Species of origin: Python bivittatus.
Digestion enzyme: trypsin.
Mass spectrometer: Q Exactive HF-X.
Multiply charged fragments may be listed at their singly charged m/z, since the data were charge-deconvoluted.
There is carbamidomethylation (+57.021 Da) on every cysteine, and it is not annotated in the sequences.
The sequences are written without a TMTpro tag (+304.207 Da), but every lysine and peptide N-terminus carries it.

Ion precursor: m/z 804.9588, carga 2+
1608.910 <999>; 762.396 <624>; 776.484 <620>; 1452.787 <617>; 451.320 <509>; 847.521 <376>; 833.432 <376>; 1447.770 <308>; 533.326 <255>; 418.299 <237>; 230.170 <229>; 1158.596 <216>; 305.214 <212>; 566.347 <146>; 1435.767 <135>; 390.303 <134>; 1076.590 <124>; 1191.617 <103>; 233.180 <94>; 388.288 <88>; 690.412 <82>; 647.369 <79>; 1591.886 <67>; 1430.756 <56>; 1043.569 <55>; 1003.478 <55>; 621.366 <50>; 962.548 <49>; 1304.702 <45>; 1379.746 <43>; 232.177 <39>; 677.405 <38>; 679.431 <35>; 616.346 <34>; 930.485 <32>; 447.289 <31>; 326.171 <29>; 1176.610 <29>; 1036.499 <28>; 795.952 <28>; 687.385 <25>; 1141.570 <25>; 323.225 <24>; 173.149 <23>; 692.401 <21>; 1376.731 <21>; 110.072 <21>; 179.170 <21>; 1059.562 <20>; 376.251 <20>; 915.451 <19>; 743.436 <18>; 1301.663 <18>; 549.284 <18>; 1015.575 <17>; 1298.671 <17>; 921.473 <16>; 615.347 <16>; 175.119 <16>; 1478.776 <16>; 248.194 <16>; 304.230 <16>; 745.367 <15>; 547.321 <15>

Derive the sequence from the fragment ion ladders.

At charge 2+, a precursor m/z of 804.9588 gives a neutral mass of 1607.903 Da.

Beginning at water plus a proton (19.018), read the y ions from the C-terminus:
y1 451.320: +432.302 = K(+304.21)
y2 566.347: +115.027 = D
y3 679.431: +113.084 = L/I
y4 776.484: +97.053 = P
y5 847.521: +71.037 = A
y6 962.548: +115.027 = D
y7 1076.590: +114.042 = N
y8 1191.617: +115.027 = D
Step from the last y ion to MH+: 417.29 = L/I with the terminal +304.21

b series, read from the N-terminus, starting from a proton (1.007):
b1 418.299: +417.292 = L/I with the terminal +304.21
b2 533.326: +115.027 = D
b3 647.369: +114.043 = N
b4 762.396: +115.027 = D
b5 833.432: +71.036 = A
b6 930.485: +97.053 = P
b7 1043.569: +113.084 = L/I
b8 1158.596: +115.027 = D
Step from the final b ion to the whole peptide (MH+ - H2O): 432.30 = K(+304.21)

The peptide IDNDAPLDK is the match, with a theoretical mass of 1607.902 Da. The steps do not tell L from I, so the letters chosen there are not shown by the ladders.

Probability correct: 99%
Marked peaks: 451.32 [y1 +K], 566.35 [y2 +D], 679.43 [y3 +L], 776.48 [y4 +P], 847.52 [y5 +A], 962.55 [y6 +D], 1076.59 [y7 +N], 1191.62 [y8 +D], 418.30 [b1 +I], 533.33 [b2 +D], 647.37 [b3 +N], 762.40 [b4 +D], 833.43 [b5 +A], 930.49 [b6 +P], 1043.57 [b7 +L], 1158.60 [b8 +D], 1059.56 [y7-NH3], 745.37 [b4-NH3], 1141.57 [b8-NH3], 390.30 [a1], 1015.58 [a7], 795.95 [p-H2O^2], 1608.91 [p], 326.17 [PLD internal], 305.21 [intact tag]